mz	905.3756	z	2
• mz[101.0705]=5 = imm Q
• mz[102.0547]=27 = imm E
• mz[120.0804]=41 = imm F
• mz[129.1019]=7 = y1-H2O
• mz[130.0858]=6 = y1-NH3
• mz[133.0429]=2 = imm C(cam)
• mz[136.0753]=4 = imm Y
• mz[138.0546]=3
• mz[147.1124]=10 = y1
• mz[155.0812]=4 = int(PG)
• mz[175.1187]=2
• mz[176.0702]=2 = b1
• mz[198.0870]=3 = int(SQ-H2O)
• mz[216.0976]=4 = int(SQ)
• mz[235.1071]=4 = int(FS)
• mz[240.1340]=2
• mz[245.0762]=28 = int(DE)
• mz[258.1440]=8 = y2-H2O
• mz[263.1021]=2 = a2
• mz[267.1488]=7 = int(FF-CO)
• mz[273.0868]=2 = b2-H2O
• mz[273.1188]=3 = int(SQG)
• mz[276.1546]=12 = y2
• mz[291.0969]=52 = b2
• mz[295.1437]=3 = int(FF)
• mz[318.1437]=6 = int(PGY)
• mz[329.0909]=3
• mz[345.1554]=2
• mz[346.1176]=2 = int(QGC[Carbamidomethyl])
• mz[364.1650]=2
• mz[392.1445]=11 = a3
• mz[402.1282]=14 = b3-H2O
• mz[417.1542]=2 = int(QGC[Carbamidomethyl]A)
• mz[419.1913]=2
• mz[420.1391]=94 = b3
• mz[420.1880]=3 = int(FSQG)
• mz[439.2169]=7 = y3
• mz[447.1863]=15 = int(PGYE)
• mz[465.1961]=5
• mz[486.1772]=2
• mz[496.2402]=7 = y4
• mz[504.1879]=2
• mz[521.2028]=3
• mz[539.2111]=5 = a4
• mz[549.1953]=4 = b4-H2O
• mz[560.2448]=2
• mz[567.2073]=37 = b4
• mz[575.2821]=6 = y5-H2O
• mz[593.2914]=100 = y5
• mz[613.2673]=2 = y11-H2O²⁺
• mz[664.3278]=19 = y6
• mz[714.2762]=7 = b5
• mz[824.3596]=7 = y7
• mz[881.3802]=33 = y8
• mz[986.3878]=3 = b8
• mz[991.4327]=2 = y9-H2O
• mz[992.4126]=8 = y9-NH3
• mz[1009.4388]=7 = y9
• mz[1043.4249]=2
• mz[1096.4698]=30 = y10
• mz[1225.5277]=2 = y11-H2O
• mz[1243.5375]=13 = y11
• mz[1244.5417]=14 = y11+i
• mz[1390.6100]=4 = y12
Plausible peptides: {"[Formyl]-FDEFFSQGC[Carbamidomethyl]APGYEK": "probable"}
Modifications: formylation on the N-terminus and carbamidomethylation on C9 | Precursor mass error: +0.8 ppm | Share of listed intensity explained: 96% | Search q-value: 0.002 | Stretches of unproven order: none

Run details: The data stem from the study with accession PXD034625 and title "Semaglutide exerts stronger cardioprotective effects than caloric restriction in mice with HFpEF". Taxon: Mus musculus. Experimental condition: material: blood plasma. enzyme=trypsin. Fragmentation = HCD.